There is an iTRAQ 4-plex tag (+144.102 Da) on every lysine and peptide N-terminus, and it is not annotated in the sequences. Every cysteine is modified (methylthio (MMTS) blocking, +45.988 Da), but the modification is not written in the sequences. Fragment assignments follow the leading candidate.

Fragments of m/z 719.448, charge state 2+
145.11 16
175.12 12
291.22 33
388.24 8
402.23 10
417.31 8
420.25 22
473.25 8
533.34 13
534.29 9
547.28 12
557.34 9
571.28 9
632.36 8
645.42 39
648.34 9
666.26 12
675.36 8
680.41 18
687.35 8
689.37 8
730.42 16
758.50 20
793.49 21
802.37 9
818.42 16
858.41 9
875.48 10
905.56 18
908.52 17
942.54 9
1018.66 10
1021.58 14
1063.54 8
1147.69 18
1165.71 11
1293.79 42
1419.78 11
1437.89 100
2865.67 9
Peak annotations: 291.22 is y(1) | 420.25 is y(2) | 533.34 is y(3) | 680.41 is y(4) | 793.49 is y(5) | 908.52 is y(6) | 417.31 is b(1) | 645.42 is b(3) | 758.50 is b(4) | 905.56 is b(5) | 1018.66 is b(6) | 1147.69 is b(7) | 145.11 is cleaved tag
Best hit: KIDLFLEK (99%)
PTMs: only the fixed ones
Formula: C60[13C]9H116N13[15N]3O16
Observed mass: 1436.881 Da
Order not shown by the fragments: none

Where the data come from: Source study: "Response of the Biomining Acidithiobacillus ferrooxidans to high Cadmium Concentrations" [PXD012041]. Taxon: Acidithiobacillus ferrooxidans ATCC 53993. Sample details: strain: ATCC 53993; material: cells; itraq mix: control (114), adapted to 100 mM CdSO4 (115), 60 min shock in 75 mM CdSO4 (116). Peptides were produced with trypsin as the protease. The experiment used TripleTOF 5600 as its mass spectrometer.